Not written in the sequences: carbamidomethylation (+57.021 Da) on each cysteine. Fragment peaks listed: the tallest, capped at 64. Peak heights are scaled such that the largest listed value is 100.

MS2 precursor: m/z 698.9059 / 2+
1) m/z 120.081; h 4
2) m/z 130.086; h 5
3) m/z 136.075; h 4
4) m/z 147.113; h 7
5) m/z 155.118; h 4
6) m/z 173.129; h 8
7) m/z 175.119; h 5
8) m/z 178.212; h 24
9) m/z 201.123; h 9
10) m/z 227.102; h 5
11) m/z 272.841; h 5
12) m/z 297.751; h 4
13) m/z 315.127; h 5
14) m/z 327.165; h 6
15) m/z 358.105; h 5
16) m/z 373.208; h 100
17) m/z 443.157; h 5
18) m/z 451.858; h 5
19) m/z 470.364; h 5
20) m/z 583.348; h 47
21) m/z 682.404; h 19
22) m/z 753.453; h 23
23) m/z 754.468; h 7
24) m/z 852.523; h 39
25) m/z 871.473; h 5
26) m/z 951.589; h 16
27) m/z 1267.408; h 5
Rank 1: LSSGTVVAVPIPEK
Estimated confidence: 99%
Molecular formula: C63H109N15O20
Error: -0.1 ppm
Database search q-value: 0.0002
From protein: Pseudouridine-metabolizing bifunctional protein C1861.05 (LOC113493529, A0A7E5VGC5)
Species: Trichoplusia ni
Measured neutral mass: 1395.797 Da
Stretches of unproven order: L1-S2, S3-T5, P10-I11, P12-E13
Peak identities:
130.086,y1-NH3
147.113,y1
173.129,a2
201.123,b2
227.102,internal PE
327.165,b4-H2O
373.208,y3
583.348,y5
682.404,y6
753.453,y7
852.523,y8
951.589,y9

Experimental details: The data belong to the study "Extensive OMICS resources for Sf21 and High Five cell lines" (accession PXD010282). Species in the dataset: Spodoptera frugiperda and Trichoplusia ni. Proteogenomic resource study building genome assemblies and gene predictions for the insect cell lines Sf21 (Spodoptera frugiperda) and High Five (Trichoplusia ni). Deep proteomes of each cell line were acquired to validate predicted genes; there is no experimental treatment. The sample: strain: High Five; material: cells; extract: tryptic peptides, high pH reversed-phase prefractionated; method: MaxQuant Andromeda peak list, HCD FTMS. Proteins were digested with trypsin. Fragment peaks have been charge-reduced to 1+ wherever their charge could be determined.